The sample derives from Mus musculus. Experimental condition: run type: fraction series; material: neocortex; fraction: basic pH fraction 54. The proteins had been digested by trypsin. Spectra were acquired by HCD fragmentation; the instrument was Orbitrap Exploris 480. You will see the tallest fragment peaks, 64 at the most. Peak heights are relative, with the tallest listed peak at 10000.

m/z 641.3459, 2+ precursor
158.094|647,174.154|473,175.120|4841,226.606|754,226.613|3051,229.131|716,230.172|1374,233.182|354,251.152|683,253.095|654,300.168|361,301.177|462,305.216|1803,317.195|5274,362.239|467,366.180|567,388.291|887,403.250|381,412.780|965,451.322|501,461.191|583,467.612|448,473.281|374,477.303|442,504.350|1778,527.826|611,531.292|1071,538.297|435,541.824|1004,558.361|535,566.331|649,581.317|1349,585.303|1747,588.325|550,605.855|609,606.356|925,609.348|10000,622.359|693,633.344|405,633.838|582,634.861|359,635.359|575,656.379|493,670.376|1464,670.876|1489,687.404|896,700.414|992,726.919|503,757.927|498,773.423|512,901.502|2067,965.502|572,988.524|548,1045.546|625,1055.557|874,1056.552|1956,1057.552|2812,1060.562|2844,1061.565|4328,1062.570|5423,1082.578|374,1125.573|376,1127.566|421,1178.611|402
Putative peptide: [+304.2071]-GM[+15.9949]IEVDAAR
Certainty: very high
Alternatives: none found
Modifications: a TMTpro tag on the N-terminus and oxidation on M2
Elemental formula: C47[13C]7H93N13[15N]2O18S
Precursor mass error: +4.1 ppm
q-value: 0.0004
Protein match: Serine/threonine-protein kinase BRSK2 (Brsk2, Q69Z98)
Location: 250-258
Organism: Mus musculus
Peak labels: p-CH4SO^2+ at 609.348, y3 at 317.195, y1 at 175.120, b6-CH4SO at 901.502, cleaved tag at 305.216, y5 at 531.292, b4-CH4SO at 687.404, y2-NH3 at 229.131, b3 at 622.359, y1-NH3 at 158.094, b6 at 965.502, b3-CH4SO at 558.361, y7 at 773.423, b1 at 362.239, y3-NH3 at 300.168